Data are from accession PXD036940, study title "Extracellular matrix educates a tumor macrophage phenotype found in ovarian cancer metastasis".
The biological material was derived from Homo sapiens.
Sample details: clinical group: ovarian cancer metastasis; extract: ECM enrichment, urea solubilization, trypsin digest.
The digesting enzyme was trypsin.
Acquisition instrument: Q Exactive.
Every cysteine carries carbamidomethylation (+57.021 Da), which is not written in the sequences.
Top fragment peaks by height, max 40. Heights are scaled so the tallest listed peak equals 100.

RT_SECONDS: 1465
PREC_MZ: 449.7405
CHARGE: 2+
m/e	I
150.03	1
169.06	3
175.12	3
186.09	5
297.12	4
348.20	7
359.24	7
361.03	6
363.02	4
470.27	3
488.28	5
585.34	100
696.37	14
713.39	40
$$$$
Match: GQQPEAIR [0.99]
Modifications: none
Cleavages seen: 5 of 7
Source protein: EH domain-containing protein 2 (EHD2, Q9NZN4)
Taxon: Homo sapiens
Observed mass: 897.466 Da
Stretches of unproven order: G1-Q2, A6-I7
Assigned peaks:
169.06 b2-NH3
175.12 y1
186.09 b2
297.12 b3-NH3
348.20 y6-H2O²⁺
359.24 y3
470.27 y4-H2O
488.28 y4
585.34 y5
696.37 y6-NH3
713.39 y6